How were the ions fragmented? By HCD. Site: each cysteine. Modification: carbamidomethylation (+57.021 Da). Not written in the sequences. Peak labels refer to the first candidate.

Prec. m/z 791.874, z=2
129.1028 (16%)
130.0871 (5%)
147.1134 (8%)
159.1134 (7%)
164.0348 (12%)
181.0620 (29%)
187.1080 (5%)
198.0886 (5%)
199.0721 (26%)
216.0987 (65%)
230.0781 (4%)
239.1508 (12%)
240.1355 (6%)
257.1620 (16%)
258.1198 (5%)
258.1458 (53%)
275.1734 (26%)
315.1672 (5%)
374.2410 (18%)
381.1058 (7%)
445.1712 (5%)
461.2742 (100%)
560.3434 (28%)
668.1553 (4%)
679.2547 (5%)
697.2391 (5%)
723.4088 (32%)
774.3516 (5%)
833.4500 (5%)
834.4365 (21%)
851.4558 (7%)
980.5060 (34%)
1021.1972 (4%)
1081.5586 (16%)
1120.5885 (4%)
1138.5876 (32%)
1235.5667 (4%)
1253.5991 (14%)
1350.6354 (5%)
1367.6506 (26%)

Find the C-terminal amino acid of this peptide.
Lysine, symbol K.

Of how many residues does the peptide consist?
It contains 14 residues.

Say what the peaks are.
y1-18 = 129.1028, y1-17 = 130.0871, y1 = 147.1134, int(VS-28) = 159.1134, int(VS) = 187.1080, b2-18 = 198.0886, b2-17 = 199.0721, b2 = 216.0987, int(ND) = 230.0781, y2-18 = 257.1620, y2-17 = 258.1458, y2 = 275.1734, int(SVQ) = 315.1672, y3 = 374.2410, b4 = 445.1712, y4 = 461.2742, y5 = 560.3434, y6 = 723.4088, y7-18 = 833.4500, y7-17 = 834.4365, y7 = 851.4558, y8 = 980.5060, y9 = 1081.5586, y10 = 1138.5876, y11 = 1253.5991, y12-17 = 1350.6354, y12 = 1367.6506

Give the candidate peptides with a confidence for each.
1) SQNDGTEQYVSVQK 99%